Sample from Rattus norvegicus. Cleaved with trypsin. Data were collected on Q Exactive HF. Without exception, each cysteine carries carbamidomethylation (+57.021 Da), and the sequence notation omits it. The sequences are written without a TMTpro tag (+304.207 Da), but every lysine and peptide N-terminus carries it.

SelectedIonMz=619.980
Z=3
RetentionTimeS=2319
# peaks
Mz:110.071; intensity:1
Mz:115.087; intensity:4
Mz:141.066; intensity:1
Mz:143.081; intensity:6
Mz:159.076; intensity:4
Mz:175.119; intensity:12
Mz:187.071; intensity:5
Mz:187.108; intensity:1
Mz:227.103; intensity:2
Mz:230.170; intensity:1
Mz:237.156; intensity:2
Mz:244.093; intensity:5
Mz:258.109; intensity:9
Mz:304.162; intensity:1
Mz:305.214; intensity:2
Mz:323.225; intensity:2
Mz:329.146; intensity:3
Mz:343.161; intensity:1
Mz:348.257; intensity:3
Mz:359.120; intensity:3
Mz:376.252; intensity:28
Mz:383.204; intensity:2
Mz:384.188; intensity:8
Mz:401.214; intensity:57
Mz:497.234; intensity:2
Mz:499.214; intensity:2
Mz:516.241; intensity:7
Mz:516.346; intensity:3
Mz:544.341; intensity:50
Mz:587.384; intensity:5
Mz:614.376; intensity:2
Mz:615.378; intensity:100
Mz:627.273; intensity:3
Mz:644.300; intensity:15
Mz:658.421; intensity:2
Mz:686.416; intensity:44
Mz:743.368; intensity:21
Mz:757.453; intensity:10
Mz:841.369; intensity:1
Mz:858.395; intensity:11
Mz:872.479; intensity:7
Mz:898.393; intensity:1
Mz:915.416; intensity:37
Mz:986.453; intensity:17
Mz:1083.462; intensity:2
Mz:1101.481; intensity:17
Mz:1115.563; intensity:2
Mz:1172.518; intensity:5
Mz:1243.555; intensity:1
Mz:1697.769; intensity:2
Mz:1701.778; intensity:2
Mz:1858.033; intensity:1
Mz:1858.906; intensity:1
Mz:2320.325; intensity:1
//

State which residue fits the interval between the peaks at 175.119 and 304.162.
That is a gap of 129.043, so it matches glutamate (E) (residue mass 129.043).

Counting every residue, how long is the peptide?
The peptide is 16 residues long.

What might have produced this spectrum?
APAAAADAGDVQDPER (confident, 99%)

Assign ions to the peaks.
615.378 b4
401.214 y3
544.341 b3
686.416 b5
915.416 y8
376.252 b1
743.368 y6
986.453 y9
1101.481 y10
644.300 y5
175.119 y1
858.395 y7
757.453 b6
258.109 int AAD
384.188 y3-NH3
872.479 b7
516.241 y4
143.081 int AA
187.071 int AD
1172.518 y11
244.093 int QD
587.384 a4
159.076 int AD-CO
115.087 int AA-CO
516.346 a3
348.257 a1
359.120 int DAGD
329.146 int AAAD
627.273 y5-NH3
497.234 int PAAAAD
1083.462 y10-H2O
305.214 whole tag
499.214 y4-NH3
383.204 y3-H2O
227.103 int PE
1115.563 b10
658.421 a5
343.161 int DVQ
898.393 y8-NH3
304.162 y2
841.369 y7-NH3
1243.555 y12

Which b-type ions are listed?
b1, b3, b4, b5, b6, b7 and b10.